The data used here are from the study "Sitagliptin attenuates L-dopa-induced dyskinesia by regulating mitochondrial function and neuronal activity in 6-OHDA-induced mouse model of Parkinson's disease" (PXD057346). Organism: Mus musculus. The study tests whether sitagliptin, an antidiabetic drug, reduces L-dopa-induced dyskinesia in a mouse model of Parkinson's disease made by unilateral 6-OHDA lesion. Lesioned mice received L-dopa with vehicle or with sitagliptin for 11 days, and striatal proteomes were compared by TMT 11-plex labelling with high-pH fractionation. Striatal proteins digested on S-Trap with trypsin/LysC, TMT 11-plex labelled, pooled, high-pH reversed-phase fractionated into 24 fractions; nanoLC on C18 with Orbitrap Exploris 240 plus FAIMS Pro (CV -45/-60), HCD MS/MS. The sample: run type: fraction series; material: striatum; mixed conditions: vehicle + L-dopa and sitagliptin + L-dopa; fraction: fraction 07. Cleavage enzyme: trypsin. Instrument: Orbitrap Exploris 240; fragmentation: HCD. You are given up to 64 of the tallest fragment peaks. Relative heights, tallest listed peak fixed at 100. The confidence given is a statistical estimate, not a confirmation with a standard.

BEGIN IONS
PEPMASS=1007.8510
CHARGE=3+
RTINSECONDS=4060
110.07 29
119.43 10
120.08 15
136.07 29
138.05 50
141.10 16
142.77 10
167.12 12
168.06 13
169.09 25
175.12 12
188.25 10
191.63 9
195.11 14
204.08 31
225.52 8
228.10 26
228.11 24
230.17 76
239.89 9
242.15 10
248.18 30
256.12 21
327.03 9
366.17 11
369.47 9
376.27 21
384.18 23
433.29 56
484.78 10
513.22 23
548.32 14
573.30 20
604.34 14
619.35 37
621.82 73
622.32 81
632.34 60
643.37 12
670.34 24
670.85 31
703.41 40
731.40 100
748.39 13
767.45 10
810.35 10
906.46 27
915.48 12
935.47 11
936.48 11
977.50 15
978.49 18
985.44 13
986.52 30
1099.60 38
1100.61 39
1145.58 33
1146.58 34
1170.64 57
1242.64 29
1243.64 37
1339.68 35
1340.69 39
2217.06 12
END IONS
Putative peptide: [+229.1629]-SSK[+100.0160]VPSALAPASQEPPPAASAEADGK[+229.1629]
Est. probability: 90%
Chemical formula: C125[13C]8H215N31[15N]2O46 | Theoretical neutral mass: 3020.5708 Da | Intensity explained: 73% | Backbone bonds with an ion: 16 of 25 | Taxon: Mus musculus | Precursor neutral mass: 3020.531 Da
Peak labels:
ion	m/z
int(AP-CO)	141.10
int(PP-CO)	167.12
int(AP)	169.09
int(PP)	195.11
cleaved tag	230.17
int(PSA)	256.12
y1	376.27
int(PASQ)	384.18
y2	433.29
int(PASQE)	513.22
y3	548.32
y10++	573.30
a3	604.34
y4	619.35
y11++	621.82
y11++ isotope	622.32
b3	632.34
y12++	670.34
y12++ isotope	670.85
a4	703.41
b4	731.40
y5	748.39
y7	906.46
b6	915.48
y8	977.50
b7	986.52
b8	1099.60
b8 isotope	1100.61
y10	1145.58
y10 isotope	1146.58
b9	1170.64
y11	1242.64
y11 isotope	1243.64
y12	1339.68
y12 isotope	1340.69